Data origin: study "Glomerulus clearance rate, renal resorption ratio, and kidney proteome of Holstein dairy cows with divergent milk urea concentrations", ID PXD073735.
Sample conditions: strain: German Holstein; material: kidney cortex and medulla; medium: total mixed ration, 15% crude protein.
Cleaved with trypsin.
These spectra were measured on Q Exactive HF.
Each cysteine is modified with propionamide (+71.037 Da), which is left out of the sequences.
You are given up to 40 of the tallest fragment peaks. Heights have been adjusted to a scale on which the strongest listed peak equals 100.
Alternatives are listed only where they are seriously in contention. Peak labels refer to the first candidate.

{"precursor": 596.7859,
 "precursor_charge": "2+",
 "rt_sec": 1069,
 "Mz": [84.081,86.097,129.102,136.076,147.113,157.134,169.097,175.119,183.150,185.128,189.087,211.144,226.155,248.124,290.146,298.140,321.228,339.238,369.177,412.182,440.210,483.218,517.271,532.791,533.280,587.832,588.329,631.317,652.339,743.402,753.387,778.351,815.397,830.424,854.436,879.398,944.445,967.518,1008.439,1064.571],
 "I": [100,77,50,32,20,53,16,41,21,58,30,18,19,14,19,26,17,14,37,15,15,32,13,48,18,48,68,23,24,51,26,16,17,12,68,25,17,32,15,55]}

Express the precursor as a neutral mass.
Subtract 1.00728 from the m/z and multiply the result by 2: 1191.557 Da.

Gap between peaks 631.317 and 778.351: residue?
Peak-to-peak difference 147.034; matches methionine (M) with oxidation, residue mass 147.035.

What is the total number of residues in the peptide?
The peptide has 10 residues.

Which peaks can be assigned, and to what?
175.119 (y_1), 290.146 (y_2), 517.271 (y_4), 631.317 (y_5), 778.351 (y_6), 879.398 (y_7), 1008.439 (y_8), 185.128 (b_2), 815.397 (y_7-CH4SO), 944.445 (y_8-CH4SO), 157.134 (a_2), 86.097 (immonium L/I)

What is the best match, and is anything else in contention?
LAETM(+15.99)NNIDR [99%]

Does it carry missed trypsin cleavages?
None.

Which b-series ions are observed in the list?
b2.